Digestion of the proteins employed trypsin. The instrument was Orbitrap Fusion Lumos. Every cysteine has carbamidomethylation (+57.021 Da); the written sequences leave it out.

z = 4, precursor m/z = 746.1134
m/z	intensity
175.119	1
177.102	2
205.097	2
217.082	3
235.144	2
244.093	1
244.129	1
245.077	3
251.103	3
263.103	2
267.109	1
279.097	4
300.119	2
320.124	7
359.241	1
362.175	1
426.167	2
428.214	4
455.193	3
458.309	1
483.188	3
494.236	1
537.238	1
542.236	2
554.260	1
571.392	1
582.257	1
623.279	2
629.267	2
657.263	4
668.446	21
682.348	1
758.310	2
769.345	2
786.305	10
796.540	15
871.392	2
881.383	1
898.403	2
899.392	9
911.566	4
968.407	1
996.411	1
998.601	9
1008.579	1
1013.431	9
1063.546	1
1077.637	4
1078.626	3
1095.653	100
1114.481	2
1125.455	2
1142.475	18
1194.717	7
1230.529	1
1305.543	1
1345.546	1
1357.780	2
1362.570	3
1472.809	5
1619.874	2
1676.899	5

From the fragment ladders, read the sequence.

A neutral mass of 2980.424 Da follows from the precursor at m/z 746.1134 with charge 4+.

In the y series, reading runs from the C-terminus and begins at water plus a proton (19.018):
y1 175.119: +156.101 = R
y3 359.241: +184.122 = a gap consistent with A + L/I
y4 458.309: +99.068 = V
y5 571.392: +113.083 = L/I
y6 668.446: +97.054 = P
y7 796.540: +128.094 = K
y8 911.566: +115.026 = D
y9 998.601: +87.035 = S
y10 1095.653: +97.052 = P
y11 1194.717: +99.064 = V
y12 1357.780: +163.063 = Y
y13 1472.809: +115.029 = D
y14 1619.874: +147.065 = F
y15 1676.899: +57.025 = G
MH+ exceeds the last y ion by 1304.53, corresponding to residues left unassigned

We read the b series from the N-terminus, starting from a proton (1.007):
b2 245.077: +244.070 = a gap consistent with D + E, or M(+15.99) + P
b? 657.263: +412.186 = residues left unassigned
b? 786.305: +129.042 = E
b? 899.392: +113.087 = L/I
b? 1013.431: +114.039 = N
b? 1142.475: +129.044 = E
b? 1305.543: +163.068 = Y
b? 1362.570: +57.027 = G

That gives <gap 244.070><gap 412.186>ELNEYGFDYVPSDKPLV<gap 184.122>R; these steps do not settle the rest. Leu and Ile weigh the same, so both are written L.

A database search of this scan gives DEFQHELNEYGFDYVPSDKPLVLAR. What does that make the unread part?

DE accounts for the 244.070 gap (calc. 244.070).
FQH accounts for the 412.186 gap (calc. 412.186).
LA accounts for the 184.122 gap (calc. 184.121).
Whole peptide: calculated 2980.424 Da, measured 2980.424.

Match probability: 99%
Annotated peaks: 175.119 = y1 | 177.102 = internal GF-CO | 205.097 = internal GF | 217.082 = a2 | 244.093 = internal NE | 244.129 = internal DK | 245.077 = b2 | 251.103 = internal DY-CO | 263.103 = internal FD | 267.109 = internal HE | 279.097 = internal DY | 300.119 = internal PSD | 320.124 = internal GFD | 359.241 = y3 | 426.167 = internal FDY | 428.214 = internal PSDK | 458.309 = y4 | 483.188 = internal YGFD | 494.236 = internal HELN | 542.236 = internal EFQH | 571.392 = y5 | 629.267 = a5 | 657.263 = b5 | 668.446 = y6 | 758.310 = a6 | 786.305 = b6 | 796.540 = y7 | 871.392 = a7 | 881.383 = b7-H2O | 899.392 = b7 | 911.566 = y8 | 996.411 = b8-NH3 | 998.601 = y9 | 1013.431 = b8 | 1077.637 = y10-H2O | 1078.626 = y10-NH3 | 1095.653 = y10 | 1114.481 = a9 | 1125.455 = b9-NH3 | 1142.475 = b9 | 1194.717 = y11 | 1305.543 = b10 | 1357.780 = y12 | 1362.570 = b11 | 1472.809 = y13 | 1619.874 = y14 | 1676.899 = y15